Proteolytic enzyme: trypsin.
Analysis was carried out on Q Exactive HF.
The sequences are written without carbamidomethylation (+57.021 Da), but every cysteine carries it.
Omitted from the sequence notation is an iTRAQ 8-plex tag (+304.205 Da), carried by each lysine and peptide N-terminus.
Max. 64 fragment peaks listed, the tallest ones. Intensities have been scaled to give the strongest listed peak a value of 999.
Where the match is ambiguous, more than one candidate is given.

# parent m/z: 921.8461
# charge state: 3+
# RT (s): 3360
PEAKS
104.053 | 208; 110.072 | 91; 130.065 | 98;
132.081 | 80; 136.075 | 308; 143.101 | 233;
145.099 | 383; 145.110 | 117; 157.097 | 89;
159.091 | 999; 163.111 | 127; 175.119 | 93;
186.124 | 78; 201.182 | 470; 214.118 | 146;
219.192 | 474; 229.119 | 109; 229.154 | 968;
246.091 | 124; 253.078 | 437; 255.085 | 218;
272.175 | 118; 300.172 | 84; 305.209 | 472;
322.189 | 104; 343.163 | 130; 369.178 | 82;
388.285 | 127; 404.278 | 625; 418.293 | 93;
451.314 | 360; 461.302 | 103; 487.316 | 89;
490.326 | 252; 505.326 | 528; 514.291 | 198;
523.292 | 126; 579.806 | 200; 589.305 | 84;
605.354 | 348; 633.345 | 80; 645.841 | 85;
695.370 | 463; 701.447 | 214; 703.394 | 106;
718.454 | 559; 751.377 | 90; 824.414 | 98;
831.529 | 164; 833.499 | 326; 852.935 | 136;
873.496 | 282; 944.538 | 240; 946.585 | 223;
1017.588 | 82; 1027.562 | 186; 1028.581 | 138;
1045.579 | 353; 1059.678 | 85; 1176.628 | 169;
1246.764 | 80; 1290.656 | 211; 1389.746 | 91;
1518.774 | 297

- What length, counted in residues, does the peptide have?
  Length: 20 residues.

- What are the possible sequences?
  - VTPVGDATMNVEWLIDGKPL | confident

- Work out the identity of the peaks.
  104.053 = imm. M, 157.097 = internal VG, 159.091 = imm. W, 186.124 = internal NV-CO, 214.118 = internal NV, 229.119 = internal VE, 229.154 = y2, 246.091 = internal MN, 272.175 = internal WL-CO, 300.172 = internal WL, 305.209 = tag ion, 343.163 = internal NVE, 369.178 = internal PVGD, 404.278 = b1, 487.316 = b2-H2O, 490.326 = internal GK, 505.326 = b2, 605.354 = internal DGK, 701.447 = b4, 833.499 = y5, 873.496 = b6, 944.538 = b7, 946.585 = y6, 1017.588 = a8, 1027.562 = b8-H2O, 1045.579 = b8, 1059.678 = y7, 1176.628 = b9, 1290.656 = b10, 1389.746 = b11, 1518.774 = b12